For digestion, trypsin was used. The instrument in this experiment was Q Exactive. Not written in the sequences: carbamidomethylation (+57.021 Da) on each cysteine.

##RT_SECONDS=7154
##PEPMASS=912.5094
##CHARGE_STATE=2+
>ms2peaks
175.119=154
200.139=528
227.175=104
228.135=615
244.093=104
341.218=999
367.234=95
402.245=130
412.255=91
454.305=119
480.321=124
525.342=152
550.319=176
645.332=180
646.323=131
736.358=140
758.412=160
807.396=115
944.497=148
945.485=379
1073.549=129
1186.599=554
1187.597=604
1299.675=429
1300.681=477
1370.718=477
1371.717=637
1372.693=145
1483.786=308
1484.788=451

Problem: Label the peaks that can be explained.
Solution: 175.119 y1 +R; 402.245 y3 +LN; 645.332 y5 +NE; 758.412 y6 +I; 944.497 y7 +W; 1186.599 y9 +NQ; 1299.675 y10 +L; 1370.718 y11 +A; 1483.786 y12 +L; 228.135 b2 +NL; 341.218 b3 +L; 454.305 b4 +L; 525.342 b5 +A; 200.139 a2; 227.175 int LL; 244.093 int NE; 412.255 int LALN; 1187.597 y9 isotope; 1300.681 y10 isotope; 1371.717 y11 isotope; 1484.788 y12 isotope

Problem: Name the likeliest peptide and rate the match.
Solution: {"NLLLALNQWINELNR": 0.99}

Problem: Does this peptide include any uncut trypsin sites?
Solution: Count: 0.

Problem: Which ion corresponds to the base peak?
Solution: Ion: b3. m/z: 341.218. Corresponds to the first 3 residues (NLL), charge 1+.

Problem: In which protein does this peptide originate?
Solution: Uncharacterized protein (F7D13_09905, A0ABX6EHT0, Methylocystis rosea), residues 134 to 148 (not unique: other genes encoding it, 1).